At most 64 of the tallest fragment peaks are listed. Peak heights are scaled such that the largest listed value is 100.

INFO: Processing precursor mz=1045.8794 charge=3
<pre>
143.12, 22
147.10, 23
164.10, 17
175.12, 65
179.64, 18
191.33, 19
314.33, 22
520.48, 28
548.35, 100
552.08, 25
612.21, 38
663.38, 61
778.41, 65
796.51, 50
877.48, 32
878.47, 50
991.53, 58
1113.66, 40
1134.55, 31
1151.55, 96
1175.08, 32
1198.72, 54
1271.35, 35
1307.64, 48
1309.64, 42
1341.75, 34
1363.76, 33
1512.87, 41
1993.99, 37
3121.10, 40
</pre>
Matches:
* GLLGSVIRPGYILGDSETGVC(+57.02)NVDDFLIR, high
Calculated monoisotopic mass: 3134.6070 Da; Precursor mass error: +3.0 ppm; Cleavages seen: 10 of 28; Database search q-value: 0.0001; Precursor neutral mass: 3134.616 Da
Explained peaks: 143.12 is a(2), 175.12 is y(1), 548.35 is y(4), 663.38 is y(5), 778.41 is y(6), 796.51 is b(8), 877.48 is y(7), 991.53 is y(8), 1113.66 is b(11), 1134.55 is y(9)-NH3, 1151.55 is y(9), 1307.64 is y(11)

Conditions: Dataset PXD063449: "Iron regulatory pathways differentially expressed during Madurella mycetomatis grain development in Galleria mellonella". The analysed material came from Madurella mycetomatis. Recorded for this sample: strain: MM55; material: mycelia; treatment: iron limitation; time: 7 days; medium: iron-deplete yeast nitrogen base with glucose and glutamine, pH 6.5; extract: SDS lysate, FASP tryptic digest. The protein sample was treated with trypsin for digestion. Spectra were acquired by HCD fragmentation; the instrument was Q Exactive.